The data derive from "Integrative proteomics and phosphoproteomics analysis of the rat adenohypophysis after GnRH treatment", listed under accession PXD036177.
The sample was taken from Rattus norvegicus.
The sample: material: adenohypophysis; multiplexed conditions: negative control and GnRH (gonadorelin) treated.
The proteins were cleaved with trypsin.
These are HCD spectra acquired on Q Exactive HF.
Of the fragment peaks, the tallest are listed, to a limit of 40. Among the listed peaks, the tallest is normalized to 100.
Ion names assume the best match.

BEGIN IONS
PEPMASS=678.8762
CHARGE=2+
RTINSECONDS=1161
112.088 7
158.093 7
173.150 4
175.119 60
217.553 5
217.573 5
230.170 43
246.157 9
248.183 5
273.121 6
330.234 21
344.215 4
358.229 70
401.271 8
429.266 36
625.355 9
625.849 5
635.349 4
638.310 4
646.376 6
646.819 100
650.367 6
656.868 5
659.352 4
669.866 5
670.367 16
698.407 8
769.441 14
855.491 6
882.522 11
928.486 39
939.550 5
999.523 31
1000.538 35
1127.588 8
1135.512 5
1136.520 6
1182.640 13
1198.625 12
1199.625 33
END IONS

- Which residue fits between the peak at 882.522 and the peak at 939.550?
  gap=57.028; residue=glycine (G); residue mass=57.021

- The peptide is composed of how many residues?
  11 amino acid residues.

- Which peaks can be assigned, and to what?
  y1 +R at 175.119, y6 at 659.352, y9 +PTA at 928.486, y10 +A at 999.523, b1 +[+229.1629]-Q at 358.229, b2 +A at 429.266, b5 +PTA at 698.407, b6 +A at 769.441, b7 +L at 882.522, b8 +G at 939.550, b10 +QD at 1182.640, y1-NH3 at 158.093, y2-NH3 at 273.121, a1 at 330.234, a2 at 401.271, prec-H2O(2+) at 669.866, prec-NH3(2+) at 670.367, R-NH3 immonium at 112.088, intact tag at 230.170

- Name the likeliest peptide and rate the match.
  [+229.1629]-QAPTAALGQDR [near certain, 99%]

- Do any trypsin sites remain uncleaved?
  Zero missed sites.

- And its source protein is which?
  Emerin (Emd, Q63190), residues 213 to 223.

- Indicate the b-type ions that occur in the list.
  b1, b2, b5, b6, b7, b8 and b10.